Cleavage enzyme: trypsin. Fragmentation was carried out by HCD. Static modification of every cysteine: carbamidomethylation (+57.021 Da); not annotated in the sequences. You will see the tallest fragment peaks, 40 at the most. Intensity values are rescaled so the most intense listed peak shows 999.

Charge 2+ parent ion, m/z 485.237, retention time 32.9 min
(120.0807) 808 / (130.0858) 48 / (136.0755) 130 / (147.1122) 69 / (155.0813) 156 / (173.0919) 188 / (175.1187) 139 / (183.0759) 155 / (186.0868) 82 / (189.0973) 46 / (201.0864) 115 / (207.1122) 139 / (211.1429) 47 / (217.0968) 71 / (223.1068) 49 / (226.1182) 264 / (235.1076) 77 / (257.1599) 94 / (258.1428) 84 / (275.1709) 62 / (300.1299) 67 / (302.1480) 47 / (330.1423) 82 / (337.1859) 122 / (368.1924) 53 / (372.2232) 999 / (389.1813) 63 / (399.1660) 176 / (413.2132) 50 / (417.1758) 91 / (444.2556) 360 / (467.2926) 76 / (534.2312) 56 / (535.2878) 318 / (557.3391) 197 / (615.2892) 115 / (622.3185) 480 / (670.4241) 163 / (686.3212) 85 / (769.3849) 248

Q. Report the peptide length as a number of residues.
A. Number of residues: 8.

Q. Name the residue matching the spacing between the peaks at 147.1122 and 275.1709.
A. That is a gap of 128.0587, so it matches glutamine (Q) (residue mass 128.0586).

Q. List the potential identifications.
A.
- EAFSYPQK (confident, 99%)

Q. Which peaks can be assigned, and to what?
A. 147.1122: y1 +K, 275.1709: y2 +Q, 372.2232: y3 +P, 535.2878: y4 +Y, 622.3185: y5 +S, 769.3849: y6 +F, 201.0864: b2 +EA, 130.0858: y1-NH3, 257.1599: y2-H2O, 258.1428: y2-NH3, 183.0759: b2-H2O, 330.1423: b3-H2O, 417.1758: b4-H2O, 173.0919: a2, 207.1122: internal-FS-CO, 217.0968: internal-FS-H2O, 226.1182: internal-PQ, 235.1076: internal-FS, 389.1813: internal-YPQ, 120.0807: imm F, 136.0755: imm Y

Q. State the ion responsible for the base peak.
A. m/z 372.2232: y3, the last 3 residues (PQK), charge 1+.